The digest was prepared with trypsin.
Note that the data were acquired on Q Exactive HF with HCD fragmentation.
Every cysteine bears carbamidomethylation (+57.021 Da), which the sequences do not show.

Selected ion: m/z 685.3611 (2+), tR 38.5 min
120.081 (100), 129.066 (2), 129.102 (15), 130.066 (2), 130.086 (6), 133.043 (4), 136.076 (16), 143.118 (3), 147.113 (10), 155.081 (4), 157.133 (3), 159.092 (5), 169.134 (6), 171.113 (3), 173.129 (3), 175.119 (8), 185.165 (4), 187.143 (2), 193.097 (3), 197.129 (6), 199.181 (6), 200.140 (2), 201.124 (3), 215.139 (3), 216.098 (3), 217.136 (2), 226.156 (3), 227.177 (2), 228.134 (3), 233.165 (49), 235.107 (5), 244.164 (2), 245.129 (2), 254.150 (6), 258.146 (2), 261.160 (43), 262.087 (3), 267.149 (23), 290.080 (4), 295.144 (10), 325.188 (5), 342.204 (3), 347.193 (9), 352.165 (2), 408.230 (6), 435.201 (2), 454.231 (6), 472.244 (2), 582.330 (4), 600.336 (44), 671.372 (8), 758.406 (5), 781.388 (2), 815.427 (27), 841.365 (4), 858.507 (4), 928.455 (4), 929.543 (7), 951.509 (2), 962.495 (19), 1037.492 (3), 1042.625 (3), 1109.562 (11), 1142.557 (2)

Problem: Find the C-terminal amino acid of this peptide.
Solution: Lysine, i.e. K.

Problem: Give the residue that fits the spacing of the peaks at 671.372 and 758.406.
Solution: The two peaks differ by 87.034; this matches serine (S), residue mass 87.032.

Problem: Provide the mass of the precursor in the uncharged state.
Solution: With 1.00728 as the proton mass, (m/z − 1.00728) × 2 = 1368.708 Da.

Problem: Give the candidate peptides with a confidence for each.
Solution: IFFFGSAPGVAEK (prob. 0.99)

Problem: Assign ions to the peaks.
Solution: 147.113 -> y1+ | 347.193 -> y3+ | 600.336 -> y6+ | 671.372 -> y7+ | 758.406 -> y8+ | 815.427 -> y9+ | 962.495 -> y10+ | 1109.562 -> y11+ | 261.160 -> b2+ | 408.230 -> b3+ | 129.102 -> y1-H2O+ | 130.086 -> y1-NH3+ | 258.146 -> y2-H2O+ | 582.330 -> y6-H2O+ | 233.165 -> a2+ | 143.118 -> VA-CO internal | 155.081 -> PG internal | 171.113 -> VA internal | 216.098 -> GSA internal | 228.134 -> GVA internal | 254.150 -> PGV internal | 267.149 -> FF-CO internal | 295.144 -> FF internal | 325.188 -> APGV internal | 352.165 -> FFG internal | 454.231 -> PGVAE internal | 120.081 -> imm F
Another precursor seems to contribute: LLDVFTSTVMSR, charge 2, m/z 684.86; its peaks: 175.119 -> y1+ | 227.177 -> b2+ | 342.204 -> b3+ | 781.388 -> y7+ | 928.455 -> y8+ | 1142.557 -> y10+